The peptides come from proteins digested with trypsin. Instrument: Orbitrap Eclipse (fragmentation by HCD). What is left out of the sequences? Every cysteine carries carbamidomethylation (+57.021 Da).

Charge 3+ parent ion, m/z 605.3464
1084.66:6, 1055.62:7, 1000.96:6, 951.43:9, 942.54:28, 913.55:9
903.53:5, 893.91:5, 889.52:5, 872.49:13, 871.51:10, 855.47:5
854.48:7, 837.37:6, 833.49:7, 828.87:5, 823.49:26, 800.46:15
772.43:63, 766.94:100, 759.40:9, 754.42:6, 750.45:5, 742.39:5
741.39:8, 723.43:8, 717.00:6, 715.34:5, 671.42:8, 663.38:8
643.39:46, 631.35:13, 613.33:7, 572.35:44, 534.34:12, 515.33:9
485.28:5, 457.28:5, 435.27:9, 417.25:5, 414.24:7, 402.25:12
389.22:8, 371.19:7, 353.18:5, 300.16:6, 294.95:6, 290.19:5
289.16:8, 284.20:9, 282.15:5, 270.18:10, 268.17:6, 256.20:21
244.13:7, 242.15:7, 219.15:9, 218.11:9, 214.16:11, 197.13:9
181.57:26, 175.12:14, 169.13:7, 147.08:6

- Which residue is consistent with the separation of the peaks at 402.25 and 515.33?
  A gap of 113.08 fits leucine or isoleucine (L/I), residue mass 113.08.

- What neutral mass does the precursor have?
  1813.017 Da, the result of (m/z minus 1.00728) times 3.

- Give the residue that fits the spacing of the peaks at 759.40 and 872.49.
  The spacing comes out at 113.09. That corresponds to leucine or isoleucine (L/I), residue mass 113.08.

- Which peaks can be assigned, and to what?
  * 175.12 = y1
* 214.16 = a2
* 242.15 = b2
* 256.20 = internal LK(ac)-CO
* 282.15 = internal K(ac)E-H2O
* 284.20 = internal LK(ac)
* 289.16 = y2
* 300.16 = internal K(ac)E
* 353.18 = internal IEQ-H2O
* 371.19 = internal IEQ
* 389.22 = b3
* 402.25 = y3
* 485.28 = b4-NH3
* 515.33 = y4
* 572.35 = y5
* 613.33 = b5-H2O
* 631.35 = b5
* 643.39 = y6
* 741.39 = b6-H2O
* 742.39 = b6-NH3
* 754.42 = y7-H2O
* 759.40 = b6
* 772.43 = y7
* 854.48 = b7-H2O
* 855.47 = b7-NH3
* 872.49 = b7
* 942.54 = y8
* 1055.62 = y9

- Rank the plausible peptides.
  QIFIEQLK(ac)EAGLINR (almost certain, 99%)

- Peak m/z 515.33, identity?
  m/z 515.33 is assigned as y4, that is, the last 4 residues (LINR), charge 1+.